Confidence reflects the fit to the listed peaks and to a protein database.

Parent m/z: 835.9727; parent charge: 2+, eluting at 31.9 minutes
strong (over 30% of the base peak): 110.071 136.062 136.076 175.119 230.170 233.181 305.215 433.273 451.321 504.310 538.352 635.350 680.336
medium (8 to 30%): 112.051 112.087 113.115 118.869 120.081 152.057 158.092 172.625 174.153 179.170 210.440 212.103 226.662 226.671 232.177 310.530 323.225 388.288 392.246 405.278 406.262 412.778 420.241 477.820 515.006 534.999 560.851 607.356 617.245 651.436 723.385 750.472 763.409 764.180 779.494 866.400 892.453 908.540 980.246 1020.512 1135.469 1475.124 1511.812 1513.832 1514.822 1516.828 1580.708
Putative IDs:
1. (+304.21)-QAMQEQLSK(+304.21) (confidence 99%)
Calculated monoisotopic mass: 1669.9318 Da; Precursor mass error: -0.6 ppm; Explained intensity: 36%; Bonds covered: 8 of 8; Organism: Homo sapiens; Measured neutral mass: 1669.931 Da; Stretches of unproven order: none
Assigned peaks: 305.22 cleaved tag, 405.28 a1, 433.27 b1, 451.32 y1, 504.31 b2, 538.35 y2, 607.36 a3, 635.35 b3, 651.44 y3, 763.41 b4, 779.49 y4, 892.45 b5, 908.54 y5, 1020.51 b6

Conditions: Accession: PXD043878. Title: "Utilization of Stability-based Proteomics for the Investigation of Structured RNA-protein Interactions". Sample species: Homo sapiens. Experimental condition: strain: LNCaP; material: nuclear lysate. The peptides result from digestion with trypsin. The fragmentation method was HCD, and the measurements were made on Orbitrap Exploris 480.